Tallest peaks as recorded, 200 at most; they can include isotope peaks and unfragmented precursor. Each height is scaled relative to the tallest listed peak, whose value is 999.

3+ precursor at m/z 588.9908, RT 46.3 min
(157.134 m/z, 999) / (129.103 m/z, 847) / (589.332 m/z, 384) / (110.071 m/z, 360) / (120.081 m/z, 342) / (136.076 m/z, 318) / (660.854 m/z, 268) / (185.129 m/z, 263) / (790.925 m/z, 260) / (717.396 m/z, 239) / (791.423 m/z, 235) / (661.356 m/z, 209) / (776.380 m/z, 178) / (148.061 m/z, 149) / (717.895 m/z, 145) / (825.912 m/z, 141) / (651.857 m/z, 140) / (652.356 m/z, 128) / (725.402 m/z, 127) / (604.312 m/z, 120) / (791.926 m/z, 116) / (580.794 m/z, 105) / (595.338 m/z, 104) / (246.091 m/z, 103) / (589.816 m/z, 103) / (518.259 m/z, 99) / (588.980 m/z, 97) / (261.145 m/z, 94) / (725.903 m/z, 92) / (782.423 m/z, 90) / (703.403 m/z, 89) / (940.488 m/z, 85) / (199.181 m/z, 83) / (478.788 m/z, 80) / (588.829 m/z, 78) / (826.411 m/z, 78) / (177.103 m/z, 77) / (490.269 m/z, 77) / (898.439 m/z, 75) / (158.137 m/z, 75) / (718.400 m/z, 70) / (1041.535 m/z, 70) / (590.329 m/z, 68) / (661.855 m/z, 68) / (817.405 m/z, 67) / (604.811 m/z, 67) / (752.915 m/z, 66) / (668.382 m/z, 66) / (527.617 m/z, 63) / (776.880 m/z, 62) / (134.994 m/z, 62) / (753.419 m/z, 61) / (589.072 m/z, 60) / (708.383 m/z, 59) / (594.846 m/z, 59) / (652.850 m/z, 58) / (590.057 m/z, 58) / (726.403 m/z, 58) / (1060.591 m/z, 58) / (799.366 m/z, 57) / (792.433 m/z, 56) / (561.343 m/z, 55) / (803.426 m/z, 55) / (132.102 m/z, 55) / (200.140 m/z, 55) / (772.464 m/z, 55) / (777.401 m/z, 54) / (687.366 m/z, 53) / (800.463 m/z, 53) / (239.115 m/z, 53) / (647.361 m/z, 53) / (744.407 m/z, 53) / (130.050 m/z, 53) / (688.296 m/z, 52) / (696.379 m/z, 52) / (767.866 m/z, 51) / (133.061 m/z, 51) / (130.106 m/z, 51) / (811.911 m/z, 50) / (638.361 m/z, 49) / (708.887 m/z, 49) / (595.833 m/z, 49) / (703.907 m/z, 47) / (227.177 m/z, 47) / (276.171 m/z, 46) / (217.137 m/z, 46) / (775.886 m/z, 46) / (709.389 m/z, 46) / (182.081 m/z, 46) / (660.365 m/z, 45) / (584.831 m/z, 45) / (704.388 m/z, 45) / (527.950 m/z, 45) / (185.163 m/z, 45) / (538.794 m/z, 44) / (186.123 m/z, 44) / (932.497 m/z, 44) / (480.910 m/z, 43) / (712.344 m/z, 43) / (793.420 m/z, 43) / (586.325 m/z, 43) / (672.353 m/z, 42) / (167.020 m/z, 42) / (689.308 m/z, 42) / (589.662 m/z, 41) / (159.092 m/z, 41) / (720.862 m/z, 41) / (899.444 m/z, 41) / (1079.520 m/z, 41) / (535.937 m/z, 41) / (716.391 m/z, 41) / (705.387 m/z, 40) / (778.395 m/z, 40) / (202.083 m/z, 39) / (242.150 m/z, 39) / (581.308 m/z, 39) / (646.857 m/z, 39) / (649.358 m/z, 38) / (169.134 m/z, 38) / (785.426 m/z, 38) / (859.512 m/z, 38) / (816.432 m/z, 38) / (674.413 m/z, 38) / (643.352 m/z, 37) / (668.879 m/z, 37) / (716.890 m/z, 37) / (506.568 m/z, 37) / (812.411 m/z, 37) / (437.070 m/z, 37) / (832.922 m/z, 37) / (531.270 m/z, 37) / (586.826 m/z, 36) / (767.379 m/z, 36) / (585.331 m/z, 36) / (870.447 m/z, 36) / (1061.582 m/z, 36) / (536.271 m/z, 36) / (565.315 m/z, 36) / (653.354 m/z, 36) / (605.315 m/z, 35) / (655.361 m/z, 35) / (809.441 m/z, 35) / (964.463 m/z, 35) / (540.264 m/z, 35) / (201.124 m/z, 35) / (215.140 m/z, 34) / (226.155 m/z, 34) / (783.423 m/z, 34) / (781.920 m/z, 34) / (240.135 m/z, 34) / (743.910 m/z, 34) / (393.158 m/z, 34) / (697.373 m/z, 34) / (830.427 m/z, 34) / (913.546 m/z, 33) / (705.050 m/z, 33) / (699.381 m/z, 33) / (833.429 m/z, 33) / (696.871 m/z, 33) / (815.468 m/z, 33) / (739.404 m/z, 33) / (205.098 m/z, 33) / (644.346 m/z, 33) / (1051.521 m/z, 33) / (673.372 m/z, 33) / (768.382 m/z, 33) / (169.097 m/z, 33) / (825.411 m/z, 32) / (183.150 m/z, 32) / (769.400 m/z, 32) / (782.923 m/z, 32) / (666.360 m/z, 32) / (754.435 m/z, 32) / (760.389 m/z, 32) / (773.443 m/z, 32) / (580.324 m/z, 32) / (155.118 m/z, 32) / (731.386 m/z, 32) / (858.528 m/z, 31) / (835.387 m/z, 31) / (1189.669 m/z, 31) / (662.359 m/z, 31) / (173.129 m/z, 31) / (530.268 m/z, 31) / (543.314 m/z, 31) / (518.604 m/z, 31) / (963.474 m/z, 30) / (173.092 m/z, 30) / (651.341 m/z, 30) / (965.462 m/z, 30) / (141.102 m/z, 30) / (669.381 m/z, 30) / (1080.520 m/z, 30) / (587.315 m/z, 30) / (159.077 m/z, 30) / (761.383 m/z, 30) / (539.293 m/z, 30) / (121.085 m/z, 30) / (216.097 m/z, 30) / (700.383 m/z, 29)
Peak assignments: y1 at 148.061; y2 at 261.145; y6 at 674.413; y8 at 932.497; y9 at 1060.591; y10(2+) at 594.846; y11(2+) at 668.382; y12(2+) at 725.402; y13(2+) at 790.925; y13(3+) at 527.617; y14(3+) at 565.315; b2 at 185.129; b12(2+) at 696.379; b13(2+) at 752.915; y1-H2O at 130.050; y12-H2O(2+) at 716.391; y13-H2O(2+) at 781.920; b6-H2O at 687.366; b7-H2O at 815.468; b13-H2O(2+) at 743.910; b13-NH3(2+) at 744.407; a2 at 157.134; MNF internal at 393.158; immonium F at 120.081; immonium F 13C at 121.085; a2 13C at 158.137; y13(3+) 13C at 527.950; y11(2+) 13C at 668.879; y11(2+) 13C2 at 669.381; y12-H2O(2+) 13C at 716.890; y12(2+) 13C at 725.903; y12(2+) 13C2 at 726.403; b13(2+) 13C at 753.419; y13(2+) 13C at 791.423; y13(2+) 13C2 at 791.926; y13(2+) 13C3 at 792.433
Candidate sequences:
#1 AIMNFKKEETAKLIE (high)
Mods: none
Molecular formula: C79H133N19O24S
Calculated monoisotopic mass: 1763.9492 Da
Precursor mass error: +0.8 ppm
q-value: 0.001
Protein: Elongation factor 2 (EEF2, P13639)
Location: 303-317
Taxon: Homo sapiens

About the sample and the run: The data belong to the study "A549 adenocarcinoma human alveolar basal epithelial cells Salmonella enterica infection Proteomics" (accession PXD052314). The study's record names Escherichia coli and Homo sapiens. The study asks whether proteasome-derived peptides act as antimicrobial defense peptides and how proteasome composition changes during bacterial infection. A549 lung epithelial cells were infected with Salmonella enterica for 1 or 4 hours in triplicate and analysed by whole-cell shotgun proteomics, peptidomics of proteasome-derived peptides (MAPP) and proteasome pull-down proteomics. Sample conditions: strain: A549; material: cells. Take into account that no protease digestion was applied to these peptides. MS instrument: Orbitrap Exploris 480 | fragmentation: HCD.